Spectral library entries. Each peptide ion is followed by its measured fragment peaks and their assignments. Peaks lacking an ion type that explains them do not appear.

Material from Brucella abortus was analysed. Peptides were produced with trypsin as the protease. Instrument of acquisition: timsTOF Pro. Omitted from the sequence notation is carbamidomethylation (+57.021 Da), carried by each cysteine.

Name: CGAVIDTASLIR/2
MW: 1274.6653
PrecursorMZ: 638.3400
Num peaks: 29
218.061 5 b2
228.133 1 GAV internal
261.100 2 a3
271.179 1 y2-NH3
288.202 2 y2
289.096 77 b3
341.217 2 GAVI internal
360.171 18 a4
388.164 46 b4
401.289 2 y3
473.252 10 a5
488.318 15 y4
494.296 3 y9^2
501.246 11 b5
559.353 21 y5
616.279 7 b6
629.339 5 parent-H2O^2
629.834 9 parent-NH3^2
660.405 42 y6
717.326 2 b7
757.421 5 y7-H2O
775.431 99 y7
870.510 5 y8-H2O
871.486 2 y8-NH3
888.516 100 y8
987.583 33 y9
1058.613 14 y10
1115.644 5 y11
1275.675 20 parent
How sure: 0.99